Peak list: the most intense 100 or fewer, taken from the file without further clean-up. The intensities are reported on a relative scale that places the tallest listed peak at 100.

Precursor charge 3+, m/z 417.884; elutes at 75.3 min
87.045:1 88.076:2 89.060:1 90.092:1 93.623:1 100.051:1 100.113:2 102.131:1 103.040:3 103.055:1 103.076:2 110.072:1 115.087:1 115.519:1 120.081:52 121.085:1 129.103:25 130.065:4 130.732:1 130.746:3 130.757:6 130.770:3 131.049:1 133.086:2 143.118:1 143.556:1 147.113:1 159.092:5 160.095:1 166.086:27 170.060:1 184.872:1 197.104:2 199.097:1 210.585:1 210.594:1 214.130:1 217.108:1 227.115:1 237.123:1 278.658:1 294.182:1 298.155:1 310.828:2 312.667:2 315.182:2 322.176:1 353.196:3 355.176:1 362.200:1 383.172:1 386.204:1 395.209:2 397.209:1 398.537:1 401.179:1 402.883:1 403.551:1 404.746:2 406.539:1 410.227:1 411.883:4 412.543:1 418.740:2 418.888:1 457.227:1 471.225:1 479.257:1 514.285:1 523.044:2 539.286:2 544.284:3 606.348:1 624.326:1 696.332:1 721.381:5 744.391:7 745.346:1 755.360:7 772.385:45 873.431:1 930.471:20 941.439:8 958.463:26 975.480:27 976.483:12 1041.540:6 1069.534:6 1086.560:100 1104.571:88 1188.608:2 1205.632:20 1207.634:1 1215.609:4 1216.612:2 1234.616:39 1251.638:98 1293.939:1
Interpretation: GRWRSEWKF
Estimated confidence: 0.99
Modified residues: none
Formula: C59H82N18O13
Explained intensity: 57%
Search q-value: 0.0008
Order taken from the database: G1-R2, W3-R4
Peak assignments:
166.086: y1 +F
294.182: y2 +K
696.332: y5 +SEW
214.130: b2 +GR
278.658: b4^2+ +WR
322.176: b5^2+ +S
772.385: b6 +E
958.463: b7 +W
1086.560: b8 +K
197.104: b2-NH3
539.286: b4-NH3
755.360: b6-NH3
941.439: b7-NH3
471.225: b7-NH3^2+
1069.534: b8-NH3
744.391: a6
930.471: a7
411.883: parent-H2O^3+
1251.638: parent
315.182: internal-WK
120.081: Imm-F
159.092: Imm-W
121.085: Imm-F isotope
160.095: Imm-W isotope

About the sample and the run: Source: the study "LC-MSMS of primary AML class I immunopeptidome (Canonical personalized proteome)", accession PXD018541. The sample was taken from Homo sapiens. Experimental condition: material: xenograft tumor from NSG mouse; clinical group: acute myeloid leukemia; extract: MHC class I peptides. Protease treatment was omitted before the peptides were measured. Instrument for these spectra: Q Exactive HF.